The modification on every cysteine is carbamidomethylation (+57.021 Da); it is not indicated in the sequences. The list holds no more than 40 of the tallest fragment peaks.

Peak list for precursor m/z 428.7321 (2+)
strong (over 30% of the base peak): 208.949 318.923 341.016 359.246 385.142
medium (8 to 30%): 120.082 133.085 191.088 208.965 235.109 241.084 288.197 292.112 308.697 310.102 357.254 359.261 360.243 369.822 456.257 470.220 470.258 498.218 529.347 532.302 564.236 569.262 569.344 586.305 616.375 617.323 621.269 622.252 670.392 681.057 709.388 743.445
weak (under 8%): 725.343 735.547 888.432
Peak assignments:
359.246,y3
529.347,y5
616.375,y6
308.697,y6²⁺
241.084,b2
385.142,b4
498.218,b5
569.262,b6
310.102,b3-H2O
Putative peptide: [Gln->pyro-Glu]-QESGIALR
Est. probability: 0.95
Chemical formula: C36H61N11O13 | Monoisotopic mass: 855.4450 Da | Precursor mass error: +5.4 ppm | Backbone bonds with an ion: 5 of 7 | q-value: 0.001 | Neutral mass: 855.450 Da

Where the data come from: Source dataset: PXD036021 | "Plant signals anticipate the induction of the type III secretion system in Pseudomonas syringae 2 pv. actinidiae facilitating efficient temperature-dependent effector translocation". Sample species: Pseudomonas syringae. Conditions of this sample: material: culture supernatant (secretome); medium: hrp-inducing minimal medium (HIM). Enzyme used for proteolysis: trypsin. Analysis was carried out on TripleTOF 5600.